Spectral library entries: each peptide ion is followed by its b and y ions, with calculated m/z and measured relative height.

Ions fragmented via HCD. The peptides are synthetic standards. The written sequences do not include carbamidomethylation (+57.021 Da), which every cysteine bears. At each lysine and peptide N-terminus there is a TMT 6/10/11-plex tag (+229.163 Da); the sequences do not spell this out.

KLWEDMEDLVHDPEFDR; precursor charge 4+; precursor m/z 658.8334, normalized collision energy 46
175.119 430 (y1)
290.146 30 (y2)
294.218 110 (b1++)
350.760 130 (b2++)
437.214 170 (y3)
443.799 110 (b3++)
508.321 130 (b4++)
565.834 1000 (b5++)
587.428 120 (b1)
631.354 100 (b6++)
663.310 730 (y5)
695.876 90 (b7++)
700.512 40 (b2)
753.389 360 (b8++)
778.337 30 (y6)
809.931 10 (b9++)
886.591 20 (b3)
915.396 20 (y7)
1015.634 20 (b4)
1130.661 60 (b5)
1505.771 20 (b8)

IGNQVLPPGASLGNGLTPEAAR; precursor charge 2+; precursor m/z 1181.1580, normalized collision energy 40
175.119 140 (y1)
246.156 30 (y2)
317.193 130 (y3)
343.254 210 (b1)
400.276 110 (b2)
446.236 10 (y4)
514.319 290 (b3)
543.289 180 (y5)
642.377 1000 (b4)
644.336 50 (y6)
705.870 10 (y15++)
741.446 680 (b5)
754.397 30 (y16++)
757.420 20 (y7)
814.442 190 (y8)
854.530 350 (b6)
928.485 20 (y9)
951.582 10 (b7)
985.506 70 (y10)
1098.590 50 (y11)
1185.622 40 (y12)
1256.659 30 (y13)
1313.681 80 (y14)
1410.734 140 (y15)
1507.786 510 (y16)
1620.870 110 (y17)
1719.939 40 (y18)

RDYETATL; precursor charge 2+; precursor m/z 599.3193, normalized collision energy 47
132.102 500 (y1)
233.150 459 (y2)
386.271 230 (b1)
397.206 1000 (b4++)
447.730 540 (b5++)
483.248 216 (b6++)
501.298 486 (b2)
664.362 122 (b3)
697.340 68 (y6)
793.404 378 (b4)
894.452 243 (b5)
965.489 68 (b6)

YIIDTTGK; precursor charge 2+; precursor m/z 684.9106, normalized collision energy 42
376.276 150 (y1)
393.234 1000 (b1)
433.297 250 (y2)
506.318 450 (b2)
534.345 150 (y3)
619.402 130 (b3)
635.393 300 (y4)
734.429 330 (b4)
750.419 160 (y5)
835.476 30 (b5)
863.504 110 (y6)
936.524 20 (b6)
976.588 50 (y7)

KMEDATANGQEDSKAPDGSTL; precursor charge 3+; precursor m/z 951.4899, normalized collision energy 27
233.150 138 (y2)
320.182 25 (y3)
359.738 25 (b2++)
424.259 138 (b3++)
481.773 975 (b4++)
517.291 125 (b5++)
552.809 13 (y9++)
567.815 275 (b6++)
587.428 50 (b1)
589.283 1000 (y6)
603.334 400 (b7++)
610.322 25 (y10++)
674.843 62 (y11++)
688.866 263 (b9++)
752.895 575 (b10++)
767.383 100 (y13++)
817.416 513 (b11++)
824.405 75 (y14++)
847.511 25 (b3)
859.923 38 (y15++)
874.930 563 (b12++)
910.447 25 (y16++)
918.446 125 (b13++)
962.538 100 (b4)
1017.578 88 (y8)
1033.575 50 (b5)
1097.075 425 (b14++)
1104.610 237 (y9)
1132.593 825 (b15++)
1134.623 62 (b6)
1205.660 88 (b7)
1219.637 163 (y10)
1238.633 38 (b17++)
1267.144 38 (b18++)
1310.660 50 (b19++)
1319.703 62 (b8)
1348.679 188 (y11)
1376.724 25 (b9)
1476.738 25 (y12)
1533.759 38 (y13)
1647.802 25 (y14)
1890.924 13 (y17)

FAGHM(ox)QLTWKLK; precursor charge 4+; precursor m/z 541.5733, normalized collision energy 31
321.682 474 (b4++)
376.276 145 (y1)
377.239 13 (b1)
395.199 355 (b5++)
423.812 132 (y3++)
448.276 39 (b2)
459.229 382 (b6++)
489.360 92 (y2)
505.297 329 (b3)
507.979 105 (y8+++)
515.771 145 (b7++)
516.852 382 (y4++)
553.665 39 (y9+++)
558.978 26 (b10+++)
566.295 39 (b8++)
567.376 1000 (y5++)
596.352 26 (y11+++)
596.673 26 (b11+++)
623.918 619 (y6++)
642.356 342 (b4)
687.947 619 (y7++)
761.465 158 (y8++)
789.392 26 (b5)

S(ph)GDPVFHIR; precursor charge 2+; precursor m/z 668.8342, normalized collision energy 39
175.119 400 (y1)
288.203 100 (y2)
384.729 20 (y6++)
397.169 70 (b1)
425.262 90 (y3)
454.190 10 (b2)
569.217 200 (b3)
572.330 80 (y4)
666.270 10 (b4)
671.399 20 (y5)
765.338 50 (b5)
768.452 1000 (y6)
912.407 40 (b6)
940.500 20 (y8)

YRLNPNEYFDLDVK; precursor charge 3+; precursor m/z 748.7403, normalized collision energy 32
275.171 20 (b2++)
331.713 10 (b3++)
376.276 320 (y1)
388.734 90 (b4++)
437.261 10 (b5++)
475.344 540 (y2)
483.279 20 (y6++)
494.282 90 (b6++)
549.335 20 (b2)
558.804 490 (b7++)
590.371 390 (y3)
640.335 390 (b8++)
662.419 10 (b3)
703.455 400 (y4)
713.869 260 (b9++)
734.880 20 (y10++)
771.383 1000 (b10++)
776.462 70 (b4)
818.482 320 (y5)
827.925 160 (b11++)
885.438 680 (b12++)
926.494 20 (y13++)
934.973 90 (b13++)
965.551 240 (y6)
987.557 30 (b6)
1116.600 70 (b7)
1128.614 150 (y7)
1257.656 30 (y8)
1279.663 60 (b8)
1426.732 20 (b9)
1468.752 20 (y10)
1541.759 40 (b10)
1769.870 20 (b12)